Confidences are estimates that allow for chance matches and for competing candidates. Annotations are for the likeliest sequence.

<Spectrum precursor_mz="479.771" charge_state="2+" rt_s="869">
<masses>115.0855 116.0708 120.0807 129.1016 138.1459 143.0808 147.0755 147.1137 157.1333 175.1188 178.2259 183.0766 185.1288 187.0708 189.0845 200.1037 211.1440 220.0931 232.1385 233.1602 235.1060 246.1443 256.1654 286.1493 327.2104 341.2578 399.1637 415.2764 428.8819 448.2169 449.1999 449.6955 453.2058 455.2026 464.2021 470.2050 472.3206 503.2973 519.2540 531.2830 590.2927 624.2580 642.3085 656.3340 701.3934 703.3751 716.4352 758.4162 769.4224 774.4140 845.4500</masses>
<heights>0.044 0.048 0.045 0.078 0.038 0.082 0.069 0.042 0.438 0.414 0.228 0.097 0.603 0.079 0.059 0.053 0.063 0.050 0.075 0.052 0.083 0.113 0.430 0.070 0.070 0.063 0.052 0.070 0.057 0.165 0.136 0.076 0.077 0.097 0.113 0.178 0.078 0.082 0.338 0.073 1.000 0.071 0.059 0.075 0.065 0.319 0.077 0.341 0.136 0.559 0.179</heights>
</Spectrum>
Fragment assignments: 175.1188 is y1; 448.2169 is y4; 519.2540 is y5; 590.2927 is y6; 703.3751 is y7; 774.4140 is y8; 845.4500 is y9; 185.1288 is b2; 256.1654 is b3; 157.1333 is a2; 115.0855 is internal-AA-CO; 143.0808 is internal-AA; 187.0708 is internal-AD
Top candidate: LAAIAASADR
Conf.: high, 99%
Also possible: n/a
Intensity explained: 58%
Bond coverage: 7 of 9
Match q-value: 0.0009
Protein match: Uncharacterized protein (I4F81_000537, A0ACC3BJZ8)
Measured neutral mass: 957.527 Da

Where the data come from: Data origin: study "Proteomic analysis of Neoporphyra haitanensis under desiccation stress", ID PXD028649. The sample derives from Pyropia haitanensis. Recorded for this sample: material: thalli; treatment: hydrated (control). Enzyme used for proteolysis: trypsin. Fragmentation was carried out by HCD, with Orbitrap Fusion Lumos as the instrument.